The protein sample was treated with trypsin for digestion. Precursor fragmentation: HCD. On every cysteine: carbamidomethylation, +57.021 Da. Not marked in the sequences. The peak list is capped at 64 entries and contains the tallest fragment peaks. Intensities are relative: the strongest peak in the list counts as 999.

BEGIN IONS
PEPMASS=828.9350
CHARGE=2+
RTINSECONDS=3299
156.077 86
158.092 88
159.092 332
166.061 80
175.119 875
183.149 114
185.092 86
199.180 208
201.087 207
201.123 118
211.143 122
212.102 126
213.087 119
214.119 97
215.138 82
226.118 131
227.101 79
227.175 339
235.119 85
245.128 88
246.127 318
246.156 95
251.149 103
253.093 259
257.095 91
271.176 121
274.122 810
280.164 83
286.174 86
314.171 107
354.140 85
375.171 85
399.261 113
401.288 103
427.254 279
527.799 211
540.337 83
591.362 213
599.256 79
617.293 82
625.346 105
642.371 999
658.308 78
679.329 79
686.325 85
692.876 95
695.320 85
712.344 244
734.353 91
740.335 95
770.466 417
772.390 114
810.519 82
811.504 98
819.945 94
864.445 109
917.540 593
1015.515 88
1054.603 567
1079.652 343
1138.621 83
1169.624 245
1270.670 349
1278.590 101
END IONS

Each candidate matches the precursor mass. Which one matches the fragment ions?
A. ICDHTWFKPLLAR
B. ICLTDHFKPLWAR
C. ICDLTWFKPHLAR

B, peptide ICLTDHFKPLWAR.

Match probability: 0.99
Peak identities: y1-NH3 at 158.092, Imm-W at 159.092, y1 at 175.119, internal PL-CO at 183.149, internal PL at 211.143, internal LT at 215.138, a2 at 246.127, y2 at 246.156, internal DH at 253.093, b2 at 274.122, internal TDH at 354.140, internal CLT at 375.171, y8²⁺ at 527.799, y5-NH3 at 625.346, y5 at 642.371, a6 at 712.344, b6 at 740.335, y6 at 770.466, y12²⁺ at 772.390, y7 at 917.540, y8 at 1054.603, y9 at 1169.624, y10 at 1270.670